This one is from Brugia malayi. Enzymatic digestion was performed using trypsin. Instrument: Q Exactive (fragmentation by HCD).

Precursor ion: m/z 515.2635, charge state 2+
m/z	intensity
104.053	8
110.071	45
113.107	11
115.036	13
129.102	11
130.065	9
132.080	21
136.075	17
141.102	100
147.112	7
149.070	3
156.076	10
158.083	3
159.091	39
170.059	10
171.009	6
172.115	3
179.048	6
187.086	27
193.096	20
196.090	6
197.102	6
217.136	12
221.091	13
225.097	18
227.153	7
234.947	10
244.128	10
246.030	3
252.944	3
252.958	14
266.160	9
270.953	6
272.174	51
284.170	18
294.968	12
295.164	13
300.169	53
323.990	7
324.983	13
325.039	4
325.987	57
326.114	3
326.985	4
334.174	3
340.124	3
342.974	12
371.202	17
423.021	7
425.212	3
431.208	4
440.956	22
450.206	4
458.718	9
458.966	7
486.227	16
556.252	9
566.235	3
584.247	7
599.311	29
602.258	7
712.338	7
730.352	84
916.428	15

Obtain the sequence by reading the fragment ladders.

The precursor's neutral mass is 1028.512 Da, given m/z 515.2635 and charge 2+.

y series read C-terminus first; origin at water plus a proton (19.018):
y1 147.112: +128.094 = K
y2 284.170: +137.058 = H
y3 371.202: +87.032 = S
y4 486.227: +115.025 = D
y5 599.311: +113.084 = L/I
y6 730.352: +131.041 = M
y7 916.428: +186.076 = W
The last y ion falls 113.09 short of MH+, which corresponds to L/I

Take a proton (1.007) as the start and read the b series from the N-terminus:
b2 300.169: +299.162 = a gap, perhaps L/I + W
b3 431.208: +131.039 = M

LWMIDSHK matches; calculated mass 1028.511 Da. Note that the steps do not separate L from I.

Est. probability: 99%
Peaks accounted for: 104.053 = imm. M, 110.071 = imm. H, 129.102 = y1-H2O, 147.112 = y1, 159.091 = imm. W, 197.102 = int(SH-CO), 225.097 = int(SH), 266.160 = y2-H2O, 272.174 = a2, 284.170 = y2, 300.169 = b2, 340.124 = int(DSH), 371.202 = y3, 431.208 = b3, 450.206 = y7-NH3 2+, 458.718 = y7 2+, 486.227 = y4, 599.311 = y5, 712.338 = y6-H2O, 730.352 = y6, 916.428 = y7